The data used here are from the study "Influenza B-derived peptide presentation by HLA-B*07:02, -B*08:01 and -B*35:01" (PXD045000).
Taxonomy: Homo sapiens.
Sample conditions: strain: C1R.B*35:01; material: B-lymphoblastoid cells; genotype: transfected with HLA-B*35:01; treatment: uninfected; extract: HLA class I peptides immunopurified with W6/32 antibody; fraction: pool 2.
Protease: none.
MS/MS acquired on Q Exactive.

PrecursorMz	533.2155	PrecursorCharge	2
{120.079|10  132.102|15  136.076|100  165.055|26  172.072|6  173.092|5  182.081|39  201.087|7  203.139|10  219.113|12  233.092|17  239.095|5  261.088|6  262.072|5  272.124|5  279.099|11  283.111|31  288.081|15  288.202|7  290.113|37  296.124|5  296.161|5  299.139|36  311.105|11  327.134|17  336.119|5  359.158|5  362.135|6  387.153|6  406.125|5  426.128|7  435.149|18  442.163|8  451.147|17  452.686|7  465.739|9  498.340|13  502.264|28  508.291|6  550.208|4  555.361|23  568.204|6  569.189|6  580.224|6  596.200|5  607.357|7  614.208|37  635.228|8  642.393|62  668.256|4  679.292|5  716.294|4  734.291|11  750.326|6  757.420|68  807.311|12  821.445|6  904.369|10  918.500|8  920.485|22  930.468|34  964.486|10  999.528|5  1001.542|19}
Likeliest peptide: YYDGDVGNY - 95%
PTMs: none
Mass error: +7.3 ppm
Bond coverage: 5 of 8
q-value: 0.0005
Species: Homo sapiens
Precursor neutral mass: 1064.416 Da
Order taken from the database: G4-D5, V6-G7
Ions assigned: 136.076 [imm Y] | 182.081 [y1+] | 272.124 [internal GDV] | 279.099 [y2-NH3+] | 288.081 [internal DGD] | 296.124 [y2+] | 299.139 [a2+] | 327.134 [b2+] | 336.119 [y3-NH3+] | 387.153 [internal DGDV] | 442.163 [b3+] | 451.147 [internal YDGD] | 596.200 [b5-H2O+] | 614.208 [b5+]